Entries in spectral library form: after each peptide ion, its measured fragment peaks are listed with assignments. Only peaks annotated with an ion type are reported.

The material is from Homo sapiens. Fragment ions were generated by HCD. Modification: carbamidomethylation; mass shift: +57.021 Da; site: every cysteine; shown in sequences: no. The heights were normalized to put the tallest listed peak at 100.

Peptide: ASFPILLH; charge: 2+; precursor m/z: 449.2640
(110.072,8)[immonium H] (120.081,100)[immonium F] (131.082,5)[a2] (141.066,2)[b2-H2O] (156.077,31)[y1] (159.076,5)[b2] (183.149,13)[int PI-CO] (199.180,1)[int IL-CO] (211.144,13)[int PI] (217.133,2)[int FP-CO]
(227.175,1)[int IL] (245.128,2)[int FP] (251.150,2)[y2-H2O] (269.161,14)[y2] (288.134,4)[b3-H2O] (296.694,26)[y5++] (324.228,22)[int PIL] (358.213,1)[int FPI] (370.229,3)[y6++] (382.245,10)[y3]
(437.313,6)[int PILL] (471.298,1)[int FPIL] (495.329,6)[y4] (592.382,20)[y5] (739.450,2)[y6]
Estimated confidence: 0.99